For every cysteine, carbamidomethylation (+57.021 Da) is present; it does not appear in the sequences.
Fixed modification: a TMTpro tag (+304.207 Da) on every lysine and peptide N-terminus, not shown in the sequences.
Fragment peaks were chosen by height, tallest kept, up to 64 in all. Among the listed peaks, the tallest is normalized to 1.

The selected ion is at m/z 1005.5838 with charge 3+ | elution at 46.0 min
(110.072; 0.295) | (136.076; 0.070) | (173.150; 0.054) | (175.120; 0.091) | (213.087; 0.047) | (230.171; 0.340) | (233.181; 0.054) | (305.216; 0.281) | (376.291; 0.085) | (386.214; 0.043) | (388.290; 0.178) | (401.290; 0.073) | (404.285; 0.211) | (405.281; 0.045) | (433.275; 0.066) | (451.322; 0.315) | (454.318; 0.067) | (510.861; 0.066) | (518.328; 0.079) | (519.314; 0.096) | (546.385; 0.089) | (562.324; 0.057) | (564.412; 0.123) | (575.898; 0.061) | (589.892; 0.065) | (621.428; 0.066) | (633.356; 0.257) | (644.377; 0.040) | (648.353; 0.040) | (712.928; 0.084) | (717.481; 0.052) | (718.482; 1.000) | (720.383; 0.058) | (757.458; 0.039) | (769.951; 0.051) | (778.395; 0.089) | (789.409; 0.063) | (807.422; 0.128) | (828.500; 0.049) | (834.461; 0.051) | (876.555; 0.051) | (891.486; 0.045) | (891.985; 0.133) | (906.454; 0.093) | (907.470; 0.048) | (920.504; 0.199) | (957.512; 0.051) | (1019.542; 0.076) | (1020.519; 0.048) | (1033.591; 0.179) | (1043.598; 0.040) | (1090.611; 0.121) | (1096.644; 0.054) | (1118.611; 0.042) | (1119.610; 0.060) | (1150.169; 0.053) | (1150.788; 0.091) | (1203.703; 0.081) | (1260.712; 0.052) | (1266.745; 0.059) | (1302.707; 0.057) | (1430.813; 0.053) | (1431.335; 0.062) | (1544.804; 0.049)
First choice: QETDQLVSNLKEENTLLK
Estimated confidence: 0.90
Modifications: only the fixed ones; Molecular formula: C113[13C]21H227N27[15N]6O43; Theoretical neutral mass: 3013.7117 Da; Share of listed intensity explained: 19%; Protein match: Unconventional myosin-Va (Myo5a, Q99104); Position in protein: 1018-1035
Annotation:
(110.072; 0.295) <?> | (136.076; 0.070) <?> | (173.150; 0.054) <?> | (175.120; 0.091) <?> | (213.087; 0.047) <?> | (230.171; 0.340) <?> | (233.181; 0.054) <?> | (305.216; 0.281) <tag ion> | (376.291; 0.085) <?> | (386.214; 0.043) <?> | (388.290; 0.178) <?> | (401.290; 0.073) <?> | (404.285; 0.211) <?> | (405.281; 0.045) <a1> | (433.275; 0.066) <b1> | (451.322; 0.315) <y1> | (454.318; 0.067) <?> | (510.861; 0.066) <?> | (518.328; 0.079) <?> | (519.314; 0.096) <?> | (546.385; 0.089) <?> | (562.324; 0.057) <b2> | (564.412; 0.123) <y2> | (575.898; 0.061) <?> | (589.892; 0.065) <?> | (621.428; 0.066) <?> | (633.356; 0.257) <?> | (644.377; 0.040) <?> | (648.353; 0.040) <?> | (712.928; 0.084) <?> | (717.481; 0.052) <?> | (718.482; 1.000) <?> | (720.383; 0.058) <?> | (757.458; 0.039) <?> | (769.951; 0.051) <?> | (778.395; 0.089) <b4> | (789.409; 0.063) <?> | (807.422; 0.128) <?> | (828.500; 0.049) <?> | (834.461; 0.051) <?> | (876.555; 0.051) <?> | (891.486; 0.045) <?> | (891.985; 0.133) <?> | (906.454; 0.093) <b5> | (907.470; 0.048) <?> | (920.504; 0.199) <?> | (957.512; 0.051) <?> | (1019.542; 0.076) <b6> | (1020.519; 0.048) <?> | (1033.591; 0.179) <?> | (1043.598; 0.040) <?> | (1090.611; 0.121) <a7> | (1096.644; 0.054) <?> | (1118.611; 0.042) <b7> | (1119.610; 0.060) <?> | (1150.169; 0.053) <?> | (1150.788; 0.091) <?> | (1203.703; 0.081) <?> | (1260.712; 0.052) <?> | (1266.745; 0.059) <?> | (1302.707; 0.057) <?> | (1430.813; 0.053) <?> | (1431.335; 0.062) <?> | (1544.804; 0.049) <?>
Apparently also in the isolation window: KAVLASMDNENMHTPDIGGQGTTSQAIQDIIR, 4+, precursor 1005.78. Ions: y1 175.120 | y3 401.290 | y5 644.377 | y6 757.458 | y7 828.500 | y9 1043.598 | y12 1302.707 | y15 1544.804

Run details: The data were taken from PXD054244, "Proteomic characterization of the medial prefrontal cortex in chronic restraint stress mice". Biological source: Mus musculus. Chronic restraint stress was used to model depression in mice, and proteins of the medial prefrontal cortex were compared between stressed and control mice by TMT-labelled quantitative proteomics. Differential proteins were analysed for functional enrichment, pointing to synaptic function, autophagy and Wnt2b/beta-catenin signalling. Sample details: material: medial prefrontal cortex. The digestion used trypsin. Instrument: Orbitrap Fusion Lumos.